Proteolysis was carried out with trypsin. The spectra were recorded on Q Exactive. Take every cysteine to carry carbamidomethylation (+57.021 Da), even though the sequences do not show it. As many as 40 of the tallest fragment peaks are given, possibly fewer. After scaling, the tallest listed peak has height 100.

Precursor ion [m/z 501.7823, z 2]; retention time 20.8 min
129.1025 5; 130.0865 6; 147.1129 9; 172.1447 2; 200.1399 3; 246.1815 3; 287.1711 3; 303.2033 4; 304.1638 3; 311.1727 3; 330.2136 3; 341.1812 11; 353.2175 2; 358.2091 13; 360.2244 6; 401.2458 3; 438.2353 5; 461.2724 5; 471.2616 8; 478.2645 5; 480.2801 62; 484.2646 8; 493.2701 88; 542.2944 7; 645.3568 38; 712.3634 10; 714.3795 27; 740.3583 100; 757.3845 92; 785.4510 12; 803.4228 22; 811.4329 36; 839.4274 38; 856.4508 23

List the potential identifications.
GAKTPSTNVK - 0.99

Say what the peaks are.
129.1025: y1-18; 130.0865: y1-17; 147.1129: y1; 172.1447: internal AK-28; 200.1399: internal AK; 246.1815: y2; 330.2136: a4; 341.1812: b4-17; 358.2091: b4; 360.2244: y3; 438.2353: b5-17; 461.2724: y4; 493.2701: parent-17^2; 542.2944: b6; 645.3568: y6; 740.3583: b8-17; 757.3845: b8; 839.4274: b9-17; 856.4508: b9

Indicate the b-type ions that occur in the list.
b4, b6, b8 and b9.

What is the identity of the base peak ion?
The peak at m/z 740.3583 is assigned to b8-17, which represents the first 8 residues (GAKTPSTN), charge 1+ after loss of ammonia.